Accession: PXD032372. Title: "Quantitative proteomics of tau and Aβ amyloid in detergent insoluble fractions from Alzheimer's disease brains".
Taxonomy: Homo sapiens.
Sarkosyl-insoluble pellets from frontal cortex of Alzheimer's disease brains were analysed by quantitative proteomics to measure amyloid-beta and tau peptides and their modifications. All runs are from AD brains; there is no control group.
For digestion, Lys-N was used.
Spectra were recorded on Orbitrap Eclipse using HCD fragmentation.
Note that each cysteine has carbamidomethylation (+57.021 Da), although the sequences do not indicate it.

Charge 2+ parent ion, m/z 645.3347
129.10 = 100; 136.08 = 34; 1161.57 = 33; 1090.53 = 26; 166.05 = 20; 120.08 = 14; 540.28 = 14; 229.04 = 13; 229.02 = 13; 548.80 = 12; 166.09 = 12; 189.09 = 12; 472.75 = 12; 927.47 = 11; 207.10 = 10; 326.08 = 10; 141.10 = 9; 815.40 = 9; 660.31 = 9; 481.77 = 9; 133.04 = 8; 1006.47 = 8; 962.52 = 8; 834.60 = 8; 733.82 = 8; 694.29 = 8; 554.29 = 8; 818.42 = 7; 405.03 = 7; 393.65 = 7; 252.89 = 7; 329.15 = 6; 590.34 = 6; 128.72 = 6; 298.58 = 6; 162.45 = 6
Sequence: KAYARIGNSYF
Reliability: 0.99
Alternatives: none in contention
Modified residues: none
Theoretical neutral mass: 1288.6564 Da
Precursor error: -1.2 ppm
Bonds covered: 6 of 10
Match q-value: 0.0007
From protein: Stress-induced-phosphoprotein 1 (STIP1, P31948)
Residues: 301-311
Measured neutral mass: 1288.655 Da
Order not fixed by the main ion series: A4-R5, I6-S9
Peaks accounted for:
129.10 = 100 "?"; 136.08 = 34 "imm(Y)"; 1161.57 = 33 "y10"; 1090.53 = 26 "y9"; 166.05 = 20 "?"; 120.08 = 14 "imm(F)"; 540.28 = 14 "?"; 229.04 = 13 "?"; 229.02 = 13 "?"; 548.80 = 12 "?"; 166.09 = 12 "y1"; 189.09 = 12 "?"; 472.75 = 12 "b9-NH3++"; 927.47 = 11 "y8"; 207.10 = 10 "?"; 326.08 = 10 "?"; 141.10 = 9 "?"; 815.40 = 9 "?"; 660.31 = 9 "?"; 481.77 = 9 "?"; 133.04 = 8 "?"; 1006.47 = 8 "?"; 962.52 = 8 "?"; 834.60 = 8 "?"; 733.82 = 8 "?"; 694.29 = 8 "?"; 554.29 = 8 "b10-NH3++"; 818.42 = 7 "?"; 405.03 = 7 "?"; 393.65 = 7 "?"; 252.89 = 7 "?"; 329.15 = 6 "y2"; 590.34 = 6 "b5"; 128.72 = 6 "?"; 298.58 = 6 "?"; 162.45 = 6 "?"